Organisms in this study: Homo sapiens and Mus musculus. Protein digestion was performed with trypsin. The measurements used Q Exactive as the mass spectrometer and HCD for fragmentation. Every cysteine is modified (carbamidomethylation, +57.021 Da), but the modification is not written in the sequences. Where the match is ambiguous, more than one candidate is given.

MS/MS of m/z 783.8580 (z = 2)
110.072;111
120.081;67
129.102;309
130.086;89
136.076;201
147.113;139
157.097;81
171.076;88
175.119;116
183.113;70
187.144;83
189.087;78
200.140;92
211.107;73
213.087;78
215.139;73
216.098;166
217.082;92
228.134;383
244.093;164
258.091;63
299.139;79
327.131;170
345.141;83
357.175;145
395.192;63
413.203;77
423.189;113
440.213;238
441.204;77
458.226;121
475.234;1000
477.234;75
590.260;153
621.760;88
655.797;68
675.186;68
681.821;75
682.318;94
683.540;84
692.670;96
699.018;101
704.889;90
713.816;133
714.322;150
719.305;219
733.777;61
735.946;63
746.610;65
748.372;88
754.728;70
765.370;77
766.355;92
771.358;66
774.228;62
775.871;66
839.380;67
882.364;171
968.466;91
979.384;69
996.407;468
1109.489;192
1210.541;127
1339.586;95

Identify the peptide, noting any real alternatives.
INETINYEDPCAK, 0.99

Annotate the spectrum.
129.102  y1-18
130.086  y1-17
136.076  imm Y
147.113  y1
187.144  internal TI-28
200.140  a2
211.107  b2-17
213.087  internal DP
215.139  internal TI
216.098  internal NE-28
228.134  b2
244.093  internal NE
258.091  internal PC
327.131  internal NET-18
345.141  internal NET
357.175  b3
440.213  b4-18
441.204  b4-17
458.226  b4
475.234  y4
590.260  y5
719.305  y6
882.364  y7
979.384  y8-17
996.407  y8
1109.489  y9
1210.541  y10
1339.586  y11